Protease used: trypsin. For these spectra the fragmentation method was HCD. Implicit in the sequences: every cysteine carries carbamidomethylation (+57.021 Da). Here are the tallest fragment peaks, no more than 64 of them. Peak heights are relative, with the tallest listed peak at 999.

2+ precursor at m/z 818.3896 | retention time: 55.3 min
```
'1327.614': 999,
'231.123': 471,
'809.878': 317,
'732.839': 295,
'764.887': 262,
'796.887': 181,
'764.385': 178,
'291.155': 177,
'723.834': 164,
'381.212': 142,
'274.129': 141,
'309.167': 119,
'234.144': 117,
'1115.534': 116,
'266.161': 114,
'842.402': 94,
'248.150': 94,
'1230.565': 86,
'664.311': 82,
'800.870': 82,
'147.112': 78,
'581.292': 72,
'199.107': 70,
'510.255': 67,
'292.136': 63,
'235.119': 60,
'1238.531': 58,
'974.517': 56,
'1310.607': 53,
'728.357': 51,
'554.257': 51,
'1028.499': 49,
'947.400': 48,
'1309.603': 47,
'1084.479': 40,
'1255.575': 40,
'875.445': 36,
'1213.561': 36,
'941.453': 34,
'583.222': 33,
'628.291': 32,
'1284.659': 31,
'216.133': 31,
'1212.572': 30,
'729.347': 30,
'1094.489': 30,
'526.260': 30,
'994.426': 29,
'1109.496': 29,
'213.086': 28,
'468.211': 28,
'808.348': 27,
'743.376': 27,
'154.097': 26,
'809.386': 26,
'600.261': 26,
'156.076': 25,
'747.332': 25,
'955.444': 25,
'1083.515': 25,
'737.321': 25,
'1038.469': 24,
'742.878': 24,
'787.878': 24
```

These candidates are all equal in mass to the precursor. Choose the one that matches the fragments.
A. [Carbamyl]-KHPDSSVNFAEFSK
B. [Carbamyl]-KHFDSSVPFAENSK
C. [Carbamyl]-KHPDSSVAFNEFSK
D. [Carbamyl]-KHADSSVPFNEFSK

A, i.e. [Carbamyl]-KHPDSSVNFAEFSK. Ion types: b and y; matched: 16 for A, 7 for B, 14 for C and 10 for D.

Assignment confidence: 99%
Annotated peaks: y1 (147.112); internal PD (213.086); y2-H2O (216.133); y2 (234.144); internal HP (235.119); b2-H2O (291.155); b2-NH3 (292.136); b2 (309.167); y3 (381.212); y4 (510.255); y5 (581.292); internal PDSSVN (600.261); b11²⁺ (628.291); y12²⁺ (664.311); y13-H2O²⁺ (723.834); y6 (728.357); y13²⁺ (732.839); parent-H2O²⁺ (809.386); parent-NH3²⁺ (809.878); y7 (842.402); y9 (1028.499); b9-NH3 (1038.469); b10-NH3 (1109.496); y10 (1115.534); y11 (1230.565); b11-NH3 (1238.531); b11 (1255.575); y12-H2O (1309.603); y12-H2O+i (1310.607); y12 (1327.614)